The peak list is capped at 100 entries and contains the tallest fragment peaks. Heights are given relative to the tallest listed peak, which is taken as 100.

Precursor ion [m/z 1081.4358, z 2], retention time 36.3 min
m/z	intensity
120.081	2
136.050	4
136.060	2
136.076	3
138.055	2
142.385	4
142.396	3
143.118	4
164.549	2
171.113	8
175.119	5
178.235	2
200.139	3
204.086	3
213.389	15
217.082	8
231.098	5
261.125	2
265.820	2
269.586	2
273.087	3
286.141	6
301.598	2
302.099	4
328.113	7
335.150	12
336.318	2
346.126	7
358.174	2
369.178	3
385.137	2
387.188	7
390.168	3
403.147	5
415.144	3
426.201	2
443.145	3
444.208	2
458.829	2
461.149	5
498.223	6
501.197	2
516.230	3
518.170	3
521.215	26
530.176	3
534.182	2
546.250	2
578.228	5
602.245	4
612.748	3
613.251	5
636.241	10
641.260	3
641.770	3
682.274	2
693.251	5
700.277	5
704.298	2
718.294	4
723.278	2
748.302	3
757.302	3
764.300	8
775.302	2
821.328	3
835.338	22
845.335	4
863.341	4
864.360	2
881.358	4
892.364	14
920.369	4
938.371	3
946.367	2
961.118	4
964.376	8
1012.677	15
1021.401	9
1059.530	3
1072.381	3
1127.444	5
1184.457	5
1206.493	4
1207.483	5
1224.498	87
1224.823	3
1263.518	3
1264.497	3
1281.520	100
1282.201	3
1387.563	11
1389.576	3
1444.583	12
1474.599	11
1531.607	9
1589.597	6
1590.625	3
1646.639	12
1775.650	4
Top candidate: GLDTEDSYPYE[Carbamidomethyl]AQDGEC[Carbamidomethyl]R 65% / none of these 35%
Marked peaks: y1 = 175.119, y2 = 335.150, y4 = 521.215, y5 = 636.241, y6 = 764.300, y7 = 835.338, y8 = 1021.401, y9 = 1184.457, y10 = 1281.520, y10^2 = 641.260, y11 = 1444.583, y12 = 1531.607, y13 = 1646.639, b2 = 171.113, b3 = 286.141, b4 = 387.188, b5 = 516.230, b7 = 718.294, b8 = 881.358, y10-18 = 1263.518, y10-17 = 1264.497, y12-18^2 = 757.302, b4-18 = 369.178, b5-18 = 498.223, b6-18 = 613.251, b7-18 = 700.277, b8-18 = 863.341, a2 = 143.118, internal-DT = 217.082, internal-TE = 231.098, internal-YP = 261.125, internal-DGE = 302.099, internal-DTE-18 = 328.113, internal-DTE = 346.126, internal-DTED = 461.149, internal-E[Carbamidomethyl]AQD = 501.197, Imm-Y = 136.076

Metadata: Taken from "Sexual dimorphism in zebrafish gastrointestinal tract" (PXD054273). The sample was taken from Danio rerio. Conditions of this sample: material: gastrointestinal tract. Enzyme used for proteolysis: trypsin. The instrument was Q Exactive HF, and the fragmentation method was HCD.